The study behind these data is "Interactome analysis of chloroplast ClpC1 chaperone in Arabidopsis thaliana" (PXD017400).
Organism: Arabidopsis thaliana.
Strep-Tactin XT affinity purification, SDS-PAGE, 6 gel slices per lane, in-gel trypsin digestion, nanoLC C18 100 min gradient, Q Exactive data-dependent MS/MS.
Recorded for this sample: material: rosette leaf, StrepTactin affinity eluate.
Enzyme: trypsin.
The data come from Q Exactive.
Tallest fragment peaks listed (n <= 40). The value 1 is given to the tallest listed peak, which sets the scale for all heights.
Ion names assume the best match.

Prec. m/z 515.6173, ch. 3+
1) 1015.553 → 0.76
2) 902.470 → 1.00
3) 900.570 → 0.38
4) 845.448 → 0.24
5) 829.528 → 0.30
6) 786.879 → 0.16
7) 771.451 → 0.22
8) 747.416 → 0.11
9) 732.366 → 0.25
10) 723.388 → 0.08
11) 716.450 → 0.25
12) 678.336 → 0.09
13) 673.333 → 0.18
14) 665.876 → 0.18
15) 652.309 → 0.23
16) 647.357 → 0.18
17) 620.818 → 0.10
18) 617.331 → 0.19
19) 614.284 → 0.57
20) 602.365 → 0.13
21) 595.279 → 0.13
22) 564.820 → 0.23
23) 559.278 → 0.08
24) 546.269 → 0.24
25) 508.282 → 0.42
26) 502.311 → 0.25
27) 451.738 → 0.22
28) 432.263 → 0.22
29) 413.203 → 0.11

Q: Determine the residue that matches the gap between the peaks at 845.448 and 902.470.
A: The spacing of 57.022 matches glycine (G), whose residue mass is 57.021.

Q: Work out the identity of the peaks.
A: 502.311 is y4 | 617.331 is y5 | 732.366 is y6 | 845.448 is y7 | 902.470 is y8 | 451.738 is y8²⁺ | 1015.553 is y9 | 508.282 is y9²⁺ | 564.820 is y10²⁺ | 665.876 is y12²⁺ | 723.388 is y13²⁺

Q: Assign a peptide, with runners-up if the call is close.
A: VDTTILGLDDQRAK
Confidence: 0.99

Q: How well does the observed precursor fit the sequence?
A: Since the calculated m/z is 515.6141, the error works out to +6.1 ppm.

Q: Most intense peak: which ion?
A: The peak at m/z 902.470 is assigned to y8, which represents the last 8 residues (GLDDQRAK), charge 1+.